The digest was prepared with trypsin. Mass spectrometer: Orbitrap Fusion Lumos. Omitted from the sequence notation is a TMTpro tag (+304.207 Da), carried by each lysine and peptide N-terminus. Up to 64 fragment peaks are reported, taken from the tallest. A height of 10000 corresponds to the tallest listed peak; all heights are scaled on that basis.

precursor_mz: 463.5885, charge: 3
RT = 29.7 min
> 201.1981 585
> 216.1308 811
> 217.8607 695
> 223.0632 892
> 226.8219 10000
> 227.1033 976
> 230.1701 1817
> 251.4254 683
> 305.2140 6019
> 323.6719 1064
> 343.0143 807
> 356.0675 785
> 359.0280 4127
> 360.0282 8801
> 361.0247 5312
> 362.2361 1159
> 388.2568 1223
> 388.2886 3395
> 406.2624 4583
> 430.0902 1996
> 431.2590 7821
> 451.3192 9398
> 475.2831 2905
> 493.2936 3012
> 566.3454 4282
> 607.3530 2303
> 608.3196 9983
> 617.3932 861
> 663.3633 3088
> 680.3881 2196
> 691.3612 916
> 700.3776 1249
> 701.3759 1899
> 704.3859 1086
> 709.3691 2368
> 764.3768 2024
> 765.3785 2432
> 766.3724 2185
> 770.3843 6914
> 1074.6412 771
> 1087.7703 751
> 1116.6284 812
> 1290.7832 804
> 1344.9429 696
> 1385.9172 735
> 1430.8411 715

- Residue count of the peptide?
  The peptide is 7 residues long.

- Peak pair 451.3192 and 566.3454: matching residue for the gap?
  The step is 115.0262; aspartate (D) has residue mass 115.0269 and matches it.

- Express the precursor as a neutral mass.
  By the relation M = (m/z − 1.00728) × 3, M is 1387.744 Da.

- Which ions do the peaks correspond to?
  - b3, 608.3196
- y1, 451.3192
- cleaved tag, 305.2140
- b1, 406.2624
- y2, 566.3454
- y3-17, 663.3633
- b2, 493.2936
- b2-18, 475.2831
- b4, 709.3691
- y3, 680.3881
- b4-18, 691.3612

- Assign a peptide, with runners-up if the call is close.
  {"TSDTNDK": "very high, 99%"}

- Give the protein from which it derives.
  Uncharacterized protein (Bd3702, Q6MH56), residues 64 to 70.

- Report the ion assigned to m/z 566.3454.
  Ion y2 is the peak at m/z 566.3454: the last 2 residues (DK), charge 1+.

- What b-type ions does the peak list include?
  b1, b2, b3 and b4.